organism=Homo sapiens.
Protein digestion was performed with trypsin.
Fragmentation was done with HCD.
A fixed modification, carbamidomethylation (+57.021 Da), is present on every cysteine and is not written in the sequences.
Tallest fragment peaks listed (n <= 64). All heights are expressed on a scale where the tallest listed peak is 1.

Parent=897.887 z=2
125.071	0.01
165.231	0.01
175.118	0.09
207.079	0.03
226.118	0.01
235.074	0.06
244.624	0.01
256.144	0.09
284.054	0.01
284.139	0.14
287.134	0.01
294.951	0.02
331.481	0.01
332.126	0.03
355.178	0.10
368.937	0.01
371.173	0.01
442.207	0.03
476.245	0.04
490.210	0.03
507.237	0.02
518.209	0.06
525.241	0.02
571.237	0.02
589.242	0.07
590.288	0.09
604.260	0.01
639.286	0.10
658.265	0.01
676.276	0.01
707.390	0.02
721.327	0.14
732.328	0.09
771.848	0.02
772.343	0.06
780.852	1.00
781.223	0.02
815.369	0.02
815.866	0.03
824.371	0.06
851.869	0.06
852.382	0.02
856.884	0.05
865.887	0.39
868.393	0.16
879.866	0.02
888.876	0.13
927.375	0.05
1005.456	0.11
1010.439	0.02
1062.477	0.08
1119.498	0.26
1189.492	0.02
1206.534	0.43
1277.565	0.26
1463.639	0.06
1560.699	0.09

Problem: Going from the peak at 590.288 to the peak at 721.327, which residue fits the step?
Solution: A gap of 131.039 fits methionine (M), residue mass 131.040.

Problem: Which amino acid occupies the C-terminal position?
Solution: Arginine, R.

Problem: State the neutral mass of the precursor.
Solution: The neutral mass is 1793.759 Da, from (m/z − 1.00728) × 2.

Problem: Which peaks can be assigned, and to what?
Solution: 175.118 y1; 207.079 a2; 235.074 b2; 256.144 PW-CO internal; 284.139 PW internal; 287.134 y2-NH3; 332.126 b3; 355.178 PWA internal; 371.173 SPW internal; 442.207 SPWA internal; 476.245 y4; 490.210 a4; 518.209 b4; 525.241 b5-CH4SO; 571.237 b5-H2O; 589.242 b5; 590.288 y5; 639.286 y12^2; 658.265 b6-H2O; 676.276 b6; 721.327 y6; 732.328 y13^2; 771.848 y14-H2O^2; 772.343 y14-NH3^2; 780.852 y14^2; 815.369 y15-H2O^2; 815.866 y15-H2O^2 isotope; 824.371 y15^2; 865.887 p-CH4SO^2; 868.393 y7; 888.876 p-H2O^2; 927.375 b9; 1005.456 y8; 1010.439 b10-CH4SO; 1062.477 y9; 1119.498 y10; 1189.492 y11-NH3; 1206.534 y11; 1277.565 y12; 1463.639 y13; 1560.699 y14

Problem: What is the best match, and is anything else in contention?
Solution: M(ox)SPWASGGHFMNTAER
How sure: 99%

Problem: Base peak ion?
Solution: It is y14^2 at m/z 780.852: the last 14 residues (PWASGGHFMNTAER), charge 2+.

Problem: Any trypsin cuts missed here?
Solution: Missed cleavages: none.